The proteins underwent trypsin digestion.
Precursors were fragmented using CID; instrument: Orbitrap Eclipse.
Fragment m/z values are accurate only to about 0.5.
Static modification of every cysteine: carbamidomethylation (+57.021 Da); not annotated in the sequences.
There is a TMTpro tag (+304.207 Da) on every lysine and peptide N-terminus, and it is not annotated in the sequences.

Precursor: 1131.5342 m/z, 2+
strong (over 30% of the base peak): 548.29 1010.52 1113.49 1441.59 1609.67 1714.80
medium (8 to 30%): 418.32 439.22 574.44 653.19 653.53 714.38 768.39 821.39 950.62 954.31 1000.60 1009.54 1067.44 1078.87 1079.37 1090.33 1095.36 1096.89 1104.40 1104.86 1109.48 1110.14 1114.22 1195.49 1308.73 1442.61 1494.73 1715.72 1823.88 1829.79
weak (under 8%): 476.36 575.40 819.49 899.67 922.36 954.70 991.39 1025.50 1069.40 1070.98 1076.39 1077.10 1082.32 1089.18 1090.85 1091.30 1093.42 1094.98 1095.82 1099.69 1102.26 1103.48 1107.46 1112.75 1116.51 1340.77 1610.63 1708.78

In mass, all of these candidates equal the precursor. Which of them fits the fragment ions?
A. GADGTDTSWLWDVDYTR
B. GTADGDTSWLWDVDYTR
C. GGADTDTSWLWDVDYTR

Pick A, GADGTDTSWLWDVDYTR. Number of matched b and y ions: 20 for A, 17 for B and 17 for C.

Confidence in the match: near certain
Labelled peaks: 439.22 y3, 548.29 b3, 653.53 y5, 768.39 y6, 821.39 b6, 922.36 b7, 954.31 y7, 991.39 b8-H2O, 1009.54 b8, 1067.44 y8, 1195.49 b9, 1308.73 b10, 1340.77 y10, 1441.59 y11, 1442.61 y11 iso1, 1494.73 b11, 1609.67 b12, 1610.63 b12 iso1, 1708.78 b13, 1714.80 y14, 1715.72 y14 iso1, 1823.88 b14, 1829.79 y15